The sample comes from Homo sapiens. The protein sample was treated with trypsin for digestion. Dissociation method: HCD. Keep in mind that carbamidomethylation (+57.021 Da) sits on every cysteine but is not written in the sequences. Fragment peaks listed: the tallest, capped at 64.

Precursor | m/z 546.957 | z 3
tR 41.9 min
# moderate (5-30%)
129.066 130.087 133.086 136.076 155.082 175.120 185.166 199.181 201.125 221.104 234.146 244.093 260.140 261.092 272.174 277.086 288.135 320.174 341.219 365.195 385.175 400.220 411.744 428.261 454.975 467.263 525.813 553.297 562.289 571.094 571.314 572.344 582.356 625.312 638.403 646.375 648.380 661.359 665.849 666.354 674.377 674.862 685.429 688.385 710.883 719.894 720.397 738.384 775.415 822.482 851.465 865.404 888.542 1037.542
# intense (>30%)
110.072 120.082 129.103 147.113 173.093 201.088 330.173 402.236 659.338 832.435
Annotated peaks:
y1	147.11
y2	234.15
y4	402.24
y6	572.34
y7	685.43
y8	822.48
y8 2+	411.74
y12 2+	646.38
y13 2+	719.89
b2	201.09
y1-H2O	129.10
y1-NH3	130.09
y9-NH3 2+	467.26
y13-H2O 2+	710.88
y14-H2O 2+	775.42
b12-NH3 2+	659.34
a2	173.09
int LVQ	341.22
int VQH	365.20
Imm-H	110.07
y13 2+ isotope	720.40
Proposed sequence: AEM[Oxidation]ELVQHIGIPASK
Confidence: 99%
Molecular formula: C71H119N19O23S; Monoisotopic mass: 1637.8447 Da; Explained intensity: 46%; Backbone bonds with an ion: 8 of 14; Protein: Antizyme inhibitor 2 (AZIN2, Q96A70); Residues: 94-108; Species: Homo sapiens; Order taken from the database: A1-E2, E4-Q7, G10-I11, P12-A13